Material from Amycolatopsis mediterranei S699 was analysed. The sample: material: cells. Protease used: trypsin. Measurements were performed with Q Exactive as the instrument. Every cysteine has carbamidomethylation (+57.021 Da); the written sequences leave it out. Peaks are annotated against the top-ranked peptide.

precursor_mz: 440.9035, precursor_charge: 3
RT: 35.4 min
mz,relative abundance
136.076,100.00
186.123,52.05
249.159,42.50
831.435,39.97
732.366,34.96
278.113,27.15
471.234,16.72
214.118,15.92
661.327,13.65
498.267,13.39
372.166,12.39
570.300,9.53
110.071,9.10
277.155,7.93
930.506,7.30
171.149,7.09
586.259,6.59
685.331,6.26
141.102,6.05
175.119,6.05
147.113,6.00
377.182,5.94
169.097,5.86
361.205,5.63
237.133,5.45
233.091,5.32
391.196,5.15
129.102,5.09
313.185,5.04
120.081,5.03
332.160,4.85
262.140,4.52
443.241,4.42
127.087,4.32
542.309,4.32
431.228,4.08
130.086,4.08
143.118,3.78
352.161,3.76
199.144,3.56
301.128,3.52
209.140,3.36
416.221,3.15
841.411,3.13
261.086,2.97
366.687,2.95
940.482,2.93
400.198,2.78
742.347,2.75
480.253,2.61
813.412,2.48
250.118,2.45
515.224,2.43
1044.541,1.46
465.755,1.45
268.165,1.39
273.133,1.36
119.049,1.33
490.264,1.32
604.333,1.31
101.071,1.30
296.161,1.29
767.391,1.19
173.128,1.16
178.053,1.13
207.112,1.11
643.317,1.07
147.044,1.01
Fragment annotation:
- 147.113: y1
- 262.140: y2
- 361.205: y3
- 498.267: y4
- 661.327: y5
- 732.366: y6
- 366.687: y6^2+
- 831.435: y7
- 416.221: y7^2+
- 930.506: y8
- 465.755: y8^2+
- 1044.541: y9
- 277.155: b2
- 391.196: b3
- 490.264: b4
- 129.102: y1-18
- 130.086: y1-17
- 480.253: y4-18
- 643.317: y5-18
- 249.159: a2
- 171.149: int VV-28
- 186.123: int NV-28
- 199.144: int VV
- 209.140: int HV-28
- 214.118: int NV
- 237.133: int HV
- 250.118: int YN-28
- 273.133: int YH-28
- 278.113: int YN
- 301.128: int YH
- 313.185: int NVV
- 352.161: int HVD
- 372.166: int AYH
- 377.182: int YNV
- 400.198: int YHV
- 471.234: int VAYH
- 515.224: int YHVD
- 110.071: immonium H
- 136.076: immonium Y
Sequences that fit:
  LYNVVAYHVDK, secure, 99%
PTMs: none
Formula: C62H93N15O17
Calculated mass: 1319.6874 Da
Explained intensity: 82%
Bond coverage: 9 of 10
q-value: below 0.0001
Source protein: Serine hydroxymethyltransferase (glyA, A0A9R0U773)
Location: 139-149
Order not fixed by the main ion series: L1-Y2